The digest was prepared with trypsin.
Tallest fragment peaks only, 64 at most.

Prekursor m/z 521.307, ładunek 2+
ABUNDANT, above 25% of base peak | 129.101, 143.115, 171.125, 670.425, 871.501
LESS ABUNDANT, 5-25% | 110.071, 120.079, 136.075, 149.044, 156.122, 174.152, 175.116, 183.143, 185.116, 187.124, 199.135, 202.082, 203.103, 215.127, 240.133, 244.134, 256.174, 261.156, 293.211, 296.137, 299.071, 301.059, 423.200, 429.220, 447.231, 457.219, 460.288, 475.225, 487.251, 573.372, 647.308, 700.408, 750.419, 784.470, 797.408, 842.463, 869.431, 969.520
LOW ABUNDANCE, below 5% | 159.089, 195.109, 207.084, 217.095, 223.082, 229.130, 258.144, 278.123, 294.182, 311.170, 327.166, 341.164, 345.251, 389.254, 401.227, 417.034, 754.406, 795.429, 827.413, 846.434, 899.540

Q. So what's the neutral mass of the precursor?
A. 1040.599 Da, i.e. (m/z − 1.00728) × 2.

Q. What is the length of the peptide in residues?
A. Peptide length = 10 residues.

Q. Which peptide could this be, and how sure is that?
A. GISNPIATIR, probability 99%

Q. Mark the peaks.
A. 175.116 -> y1; 240.133 -> b3-H2O; 258.144 -> b3; 389.254 -> y3; 460.288 -> y4; 573.372 -> y5; 670.425 -> y6; 754.406 -> b8; 784.470 -> y7; 871.501 -> y8

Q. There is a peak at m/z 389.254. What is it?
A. At m/z 389.254 the ion is y3, which denotes the last 3 residues (TIR), charge 1+.

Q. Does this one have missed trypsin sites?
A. Missed sites: 0.

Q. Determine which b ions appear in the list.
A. b3 and b8.